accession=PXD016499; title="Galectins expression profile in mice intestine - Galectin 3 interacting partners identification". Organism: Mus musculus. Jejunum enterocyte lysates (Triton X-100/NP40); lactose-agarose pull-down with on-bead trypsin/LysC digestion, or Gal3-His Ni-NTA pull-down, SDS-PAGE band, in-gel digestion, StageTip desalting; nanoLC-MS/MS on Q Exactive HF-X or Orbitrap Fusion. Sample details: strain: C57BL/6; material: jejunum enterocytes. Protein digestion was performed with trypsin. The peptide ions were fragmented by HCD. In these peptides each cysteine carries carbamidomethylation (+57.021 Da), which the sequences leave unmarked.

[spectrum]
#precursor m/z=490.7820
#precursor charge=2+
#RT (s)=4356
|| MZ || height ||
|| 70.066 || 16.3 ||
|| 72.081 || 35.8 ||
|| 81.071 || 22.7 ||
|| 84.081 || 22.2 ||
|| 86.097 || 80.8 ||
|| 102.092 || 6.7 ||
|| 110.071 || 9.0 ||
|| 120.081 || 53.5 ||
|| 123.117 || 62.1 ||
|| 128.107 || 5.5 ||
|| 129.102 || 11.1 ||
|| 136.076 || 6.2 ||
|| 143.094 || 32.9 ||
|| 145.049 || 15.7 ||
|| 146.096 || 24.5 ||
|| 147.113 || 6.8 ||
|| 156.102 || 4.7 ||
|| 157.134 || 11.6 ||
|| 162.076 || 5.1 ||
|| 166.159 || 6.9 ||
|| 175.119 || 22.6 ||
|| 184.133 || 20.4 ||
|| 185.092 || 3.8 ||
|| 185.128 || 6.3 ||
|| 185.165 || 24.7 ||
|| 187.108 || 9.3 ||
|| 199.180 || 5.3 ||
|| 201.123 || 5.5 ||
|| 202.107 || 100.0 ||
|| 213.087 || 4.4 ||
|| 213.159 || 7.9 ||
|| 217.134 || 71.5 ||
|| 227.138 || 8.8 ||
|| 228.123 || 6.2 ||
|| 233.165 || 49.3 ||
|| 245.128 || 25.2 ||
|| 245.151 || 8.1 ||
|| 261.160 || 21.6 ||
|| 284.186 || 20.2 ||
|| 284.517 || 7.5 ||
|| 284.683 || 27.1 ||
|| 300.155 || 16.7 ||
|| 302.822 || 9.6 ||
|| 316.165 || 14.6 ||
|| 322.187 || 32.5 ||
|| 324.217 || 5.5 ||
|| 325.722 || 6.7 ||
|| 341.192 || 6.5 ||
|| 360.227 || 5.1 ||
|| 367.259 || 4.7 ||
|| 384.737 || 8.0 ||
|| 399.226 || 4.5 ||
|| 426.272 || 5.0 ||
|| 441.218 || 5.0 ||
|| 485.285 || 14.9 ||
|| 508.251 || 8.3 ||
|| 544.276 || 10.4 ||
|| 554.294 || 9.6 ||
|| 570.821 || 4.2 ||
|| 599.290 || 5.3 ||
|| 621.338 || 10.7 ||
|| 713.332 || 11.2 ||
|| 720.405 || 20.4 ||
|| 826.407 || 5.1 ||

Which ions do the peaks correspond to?
- 72.081: imm. V
- 86.097: imm. L/I
- 120.081: imm. F
- 175.119: y1
- 233.165: a2
- 261.160: b2
- 300.155: internal IAD
- 322.187: y2
- 360.227: b3
- 399.226: internal VIAD
- 508.251: y4
- 621.338: y5
- 720.405: y6

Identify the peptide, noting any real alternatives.
FIVIADFR
How sure: very strong